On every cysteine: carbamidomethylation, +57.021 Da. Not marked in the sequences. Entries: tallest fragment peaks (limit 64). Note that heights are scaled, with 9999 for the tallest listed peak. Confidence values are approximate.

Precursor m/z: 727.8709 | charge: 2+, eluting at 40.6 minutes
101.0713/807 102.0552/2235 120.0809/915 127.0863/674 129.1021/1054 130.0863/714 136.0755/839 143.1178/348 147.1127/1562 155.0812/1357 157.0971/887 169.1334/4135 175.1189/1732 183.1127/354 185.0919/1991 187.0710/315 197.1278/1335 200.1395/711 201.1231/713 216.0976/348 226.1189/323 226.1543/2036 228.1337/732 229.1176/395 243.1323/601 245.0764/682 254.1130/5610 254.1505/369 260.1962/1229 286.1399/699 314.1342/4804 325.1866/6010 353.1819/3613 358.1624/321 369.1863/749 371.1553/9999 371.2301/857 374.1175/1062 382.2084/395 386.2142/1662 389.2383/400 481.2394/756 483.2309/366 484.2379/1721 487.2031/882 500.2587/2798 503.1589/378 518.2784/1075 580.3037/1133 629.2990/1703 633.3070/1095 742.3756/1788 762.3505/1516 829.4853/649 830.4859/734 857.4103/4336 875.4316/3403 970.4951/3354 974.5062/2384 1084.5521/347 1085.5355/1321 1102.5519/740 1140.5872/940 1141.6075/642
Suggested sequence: (+42.01)-GGPVQVLEDEELK
Probability: 0.99
Monoisotopic mass: 1453.7300 Da
Mass error: -1.9 ppm
Cleavages seen: 10 of 12
Protein match: Methanethiol oxidase (SELENBP1, Q13228)
Protein's organism: Homo sapiens
Measured neutral mass: 1453.727 Da
Order taken from the database: G1-P3
Fragment ions:
101.0713 → Imm-Q
102.0552 → Imm-E
129.1021 → y(1)-H2O
130.0863 → y(1)-NH3
147.1127 → y(1)
226.1189 → a(3)
254.1130 → b(3)
254.1505 → GPV internal
260.1962 → y(2)
325.1866 → a(4)
353.1819 → b(4)
358.1624 → LED internal
371.2301 → y(3)-H2O
374.1175 → EDE internal
382.2084 → GPVQ internal
389.2383 → y(3)
481.2394 → b(5)
487.2031 → LEDE internal
503.1589 → EDEE internal
518.2784 → y(4)
580.3037 → b(6)
633.3070 → y(5)
762.3505 → y(6)
875.4316 → y(7)
974.5062 → y(8)
1084.5521 → y(9)-H2O
1085.5355 → y(9)-NH3
1102.5519 → y(9)

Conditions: Sample: Homo sapiens. The sample: run type: fraction series; material: post-mortem brain tissue; clinical group: dementia; fraction: ERLIC fraction 14. Protease for the digest: trypsin. MS2 fragmentation method: HCD.